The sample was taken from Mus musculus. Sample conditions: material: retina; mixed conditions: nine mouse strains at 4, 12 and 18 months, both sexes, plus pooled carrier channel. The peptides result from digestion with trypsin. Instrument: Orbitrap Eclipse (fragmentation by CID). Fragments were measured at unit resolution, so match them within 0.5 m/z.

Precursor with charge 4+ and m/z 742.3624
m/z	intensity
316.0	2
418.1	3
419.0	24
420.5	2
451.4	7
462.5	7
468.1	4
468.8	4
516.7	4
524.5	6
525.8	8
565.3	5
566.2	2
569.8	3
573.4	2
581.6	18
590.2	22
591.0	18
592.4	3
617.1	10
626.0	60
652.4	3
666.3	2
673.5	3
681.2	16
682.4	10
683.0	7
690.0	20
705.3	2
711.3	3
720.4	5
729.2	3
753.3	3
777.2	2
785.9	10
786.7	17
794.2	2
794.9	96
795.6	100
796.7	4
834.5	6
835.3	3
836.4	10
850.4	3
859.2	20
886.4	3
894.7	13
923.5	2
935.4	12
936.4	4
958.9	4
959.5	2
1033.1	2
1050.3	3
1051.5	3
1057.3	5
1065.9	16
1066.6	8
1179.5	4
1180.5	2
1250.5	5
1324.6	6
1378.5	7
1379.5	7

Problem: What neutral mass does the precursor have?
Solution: M = (m/z − 1.00728) × 4 = 2965.420 Da.

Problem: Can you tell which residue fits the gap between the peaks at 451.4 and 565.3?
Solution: The gap equals 113.9 and corresponds to asparagine (N), which has a residue mass of 114.0.

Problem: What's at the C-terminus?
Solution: Lysine [K].

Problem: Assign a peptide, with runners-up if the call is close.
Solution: [TMTpro]-DGGGENTDEAQPQPQSQSPSSNK[TMTpro], probability 99%

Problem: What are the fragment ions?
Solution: 419.0 y5++; 451.4 y1; 565.3 y2; 566.2 y2 iso1; 569.8 y8++; 590.2 b9++; 626.0 b10++; 652.4 y3; 681.2 b11-H2O++ or b11-NH3++; 690.0 b11++; 720.4 b5; 785.9 y12-H2O++; 794.9 y12++; 834.5 b6; 835.3 b6 iso1; 836.4 y5; 859.2 y13++; 894.7 y14++; 923.5 y6; 935.4 b7; 936.4 b7 iso1; 1050.3 b8; 1065.9 b18++; 1179.5 b9; 1180.5 b9 iso1; 1250.5 b10; 1378.5 b11; 1379.5 b11 iso1